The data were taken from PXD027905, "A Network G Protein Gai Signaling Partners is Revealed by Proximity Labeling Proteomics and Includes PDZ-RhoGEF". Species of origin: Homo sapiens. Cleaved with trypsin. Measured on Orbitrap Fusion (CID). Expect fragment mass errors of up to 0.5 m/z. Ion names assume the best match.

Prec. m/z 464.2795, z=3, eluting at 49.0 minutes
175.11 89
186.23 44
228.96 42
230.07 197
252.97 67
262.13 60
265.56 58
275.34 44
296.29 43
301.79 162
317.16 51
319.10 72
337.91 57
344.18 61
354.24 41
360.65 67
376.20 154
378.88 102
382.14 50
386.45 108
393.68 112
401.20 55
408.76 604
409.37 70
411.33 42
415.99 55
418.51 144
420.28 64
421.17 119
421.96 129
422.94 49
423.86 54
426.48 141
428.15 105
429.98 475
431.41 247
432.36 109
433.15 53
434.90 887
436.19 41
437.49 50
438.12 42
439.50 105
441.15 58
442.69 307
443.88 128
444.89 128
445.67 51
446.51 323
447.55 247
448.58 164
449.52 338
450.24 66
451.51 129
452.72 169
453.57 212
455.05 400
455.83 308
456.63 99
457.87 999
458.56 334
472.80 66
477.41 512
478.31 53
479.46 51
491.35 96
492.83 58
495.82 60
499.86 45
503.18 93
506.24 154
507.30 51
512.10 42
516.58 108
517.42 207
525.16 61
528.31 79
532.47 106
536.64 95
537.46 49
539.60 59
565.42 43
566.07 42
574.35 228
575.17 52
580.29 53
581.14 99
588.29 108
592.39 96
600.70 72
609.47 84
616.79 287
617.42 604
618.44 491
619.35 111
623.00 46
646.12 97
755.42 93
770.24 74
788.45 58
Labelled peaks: 376.20 (y1); 477.41 (y2); 592.39 (y3); 755.42 (y4); 434.90 (y5²⁺); 503.18 (y6²⁺); 386.45 (b1); 457.87 (b5²⁺); 574.35 (y3-H2O); 458.56 (prec-H2O³⁺); 478.31 (y2 13C); 575.17 (y3-H2O 13C)
Proposed sequence: [+229.1629]-RHIYDTK[+229.1629]
Match probability: 0.98
Precursor mass error: +2.3 ppm | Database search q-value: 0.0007 | Protein match: Calponin-2 (CNN2, Q99439) | Position in protein: 228-234 | Protein's organism: Homo sapiens | Neutral mass: 1389.817 Da | Residues whose order the peaks leave open: none